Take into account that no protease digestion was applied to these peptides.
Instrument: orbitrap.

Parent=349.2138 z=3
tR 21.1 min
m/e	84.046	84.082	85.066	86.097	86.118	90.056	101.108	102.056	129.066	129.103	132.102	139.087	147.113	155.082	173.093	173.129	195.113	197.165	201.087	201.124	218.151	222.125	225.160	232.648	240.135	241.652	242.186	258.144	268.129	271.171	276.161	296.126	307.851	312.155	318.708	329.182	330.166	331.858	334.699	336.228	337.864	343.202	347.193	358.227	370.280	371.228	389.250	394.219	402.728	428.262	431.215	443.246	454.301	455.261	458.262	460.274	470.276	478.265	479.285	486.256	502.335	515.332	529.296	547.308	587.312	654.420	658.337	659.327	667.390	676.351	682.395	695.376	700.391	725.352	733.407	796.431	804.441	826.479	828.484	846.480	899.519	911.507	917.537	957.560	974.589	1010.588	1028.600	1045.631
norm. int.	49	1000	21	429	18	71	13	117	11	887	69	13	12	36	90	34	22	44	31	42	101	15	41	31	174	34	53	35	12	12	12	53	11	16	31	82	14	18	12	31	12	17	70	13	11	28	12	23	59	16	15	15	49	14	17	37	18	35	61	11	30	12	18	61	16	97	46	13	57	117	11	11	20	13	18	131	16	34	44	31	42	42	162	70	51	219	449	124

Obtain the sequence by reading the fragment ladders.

Taking the precursor at m/z 349.2138 with its charge of 3+, we get a neutral mass of 1044.620 Da.

From the C-terminus, the y series, with water plus one proton (19.018) as its origin:
y1 90.056: +71.038 = A
y2 218.151: +128.095 = K
y3 347.193: +129.042 = E
y4 460.274: +113.081 = L/I
y5 547.308: +87.034 = S
y6 676.351: +129.043 = E
y7 804.441: +128.090 = K
y8 917.537: +113.096 = L/I
Gap between the last y ion and the whole peptide (MH+): 128.09 = K

Reading the b ions from the N-terminus, with a proton (1.007) as the start:
b2 242.186: +241.179 = a gap that could be K + L/I
b3 370.280: +128.094 = K
b? 828.484: +458.204 = an unresolved gap
From the last b ion to the whole peptide (MH+, less water): 199.13 = a gap that could be A + K

The peptide matched here is KLKESLEKA; its mass is calculated as 1044.618 Da. The masses do not tell L from I, so that choice is not read from the ladders.

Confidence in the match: 99%
Fragment matches:
84.046,immonium E-H2O
84.082,immonium K-NH3
86.097,immonium L/I
90.056,y1
101.108,a1
102.056,immonium E
201.124,y2-NH3
218.151,y2
222.125,y4-NH3++
225.160,b2-NH3
241.652,b4-NH3++
242.186,b2
329.182,y3-H2O
330.166,y3-NH3
347.193,y3
370.280,b3
371.228,int LKE
394.219,y7-NH3++
402.728,y7++
443.246,y4-NH3
458.262,int LKES
460.274,y4
470.276,b8-NH3++
529.296,y5-H2O
547.308,y5
658.337,y6-H2O
659.327,y6-NH3
676.351,y6
804.441,y7
828.484,b7
899.519,y8-H2O
917.537,y8
1045.631,precursor